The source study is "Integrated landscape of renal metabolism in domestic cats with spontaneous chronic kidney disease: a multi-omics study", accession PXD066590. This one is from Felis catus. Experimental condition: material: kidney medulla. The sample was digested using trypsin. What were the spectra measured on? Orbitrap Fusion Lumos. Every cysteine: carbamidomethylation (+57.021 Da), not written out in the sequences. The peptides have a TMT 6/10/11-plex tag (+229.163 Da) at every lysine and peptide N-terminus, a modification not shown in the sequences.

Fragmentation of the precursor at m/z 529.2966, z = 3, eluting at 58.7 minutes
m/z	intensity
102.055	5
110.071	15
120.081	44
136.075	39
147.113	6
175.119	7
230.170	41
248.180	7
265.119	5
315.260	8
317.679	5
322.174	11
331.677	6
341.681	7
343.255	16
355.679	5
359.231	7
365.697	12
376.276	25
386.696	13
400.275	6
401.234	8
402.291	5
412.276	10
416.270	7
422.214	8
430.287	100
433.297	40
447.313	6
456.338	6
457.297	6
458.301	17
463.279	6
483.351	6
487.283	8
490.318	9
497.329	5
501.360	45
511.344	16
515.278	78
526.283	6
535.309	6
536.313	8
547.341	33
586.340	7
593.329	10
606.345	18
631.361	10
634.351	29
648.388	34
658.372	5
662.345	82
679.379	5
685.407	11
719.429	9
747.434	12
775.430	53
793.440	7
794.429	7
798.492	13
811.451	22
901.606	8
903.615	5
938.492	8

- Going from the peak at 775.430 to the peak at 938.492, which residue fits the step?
  With a residue mass of 163.063, tyrosine (Y) matches the gap of 163.062.

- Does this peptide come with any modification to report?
  Negative.

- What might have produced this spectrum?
  GNNFLYTNGK [secure]

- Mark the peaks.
  376.276 [y1], 433.297 [y2], 547.341 [y3], 648.388 [y4], 811.451 [y5], 593.329 [y8^2], 401.234 [b2], 515.278 [b3], 662.345 [b4], 775.430 [b5], 938.492 [b6], 416.270 [y2-NH3], 631.361 [y4-NH3], 793.440 [y5-H2O], 794.429 [y5-NH3], 487.283 [a3], 634.351 [a4], 747.434 [a5], 265.119 [int. YT], 120.081 [imm(F)], 136.075 [imm(Y)], 230.170 [tag ion]

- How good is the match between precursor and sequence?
  Compared with the calculated m/z (529.2961), the error amounts to +0.9 ppm.

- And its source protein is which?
  WD repeat domain 1 (WDR1, A0ABI7ZXA9), residues 29 to 38.